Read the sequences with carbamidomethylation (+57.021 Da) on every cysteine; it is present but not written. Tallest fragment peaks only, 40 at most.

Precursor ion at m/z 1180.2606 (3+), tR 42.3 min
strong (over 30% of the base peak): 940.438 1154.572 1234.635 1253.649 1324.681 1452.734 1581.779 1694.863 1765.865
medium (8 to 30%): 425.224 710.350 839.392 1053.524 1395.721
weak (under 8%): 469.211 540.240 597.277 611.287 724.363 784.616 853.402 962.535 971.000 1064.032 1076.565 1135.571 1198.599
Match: LKEFETTLNGTPQDQAALEGAAVTLTELGDYSR 99%
Molecular formula: C153H244N40O56; Mass error: +3.5 ppm; Backbone bonds with an ion: 15 of 32; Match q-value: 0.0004; Order taken from the database: L1-T7, L8-N9, G10-T11, P12-A17, L28-G29, D30-R33
Interpreted peaks:
- 1154.572: y10
- 1452.734: y14
- 1253.649: y11
- 1581.779: y15
- 1324.681: y12
- 1694.863: y16
- 1234.635: b11
- 940.438: y8
- 1395.721: y13
- 1053.524: y9
- 710.350: y6
- 839.392: y7
- 425.224: b7++
- 1076.565: b9
- 540.240: y4

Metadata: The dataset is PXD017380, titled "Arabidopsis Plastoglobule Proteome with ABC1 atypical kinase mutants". Origin (species): Arabidopsis thaliana. Sample details: strain: Col-0; time: 2.5 weeks growth; medium: soil, 16 hour photoperiod. Proteins were digested with trypsin. MS instrument: Q Exactive.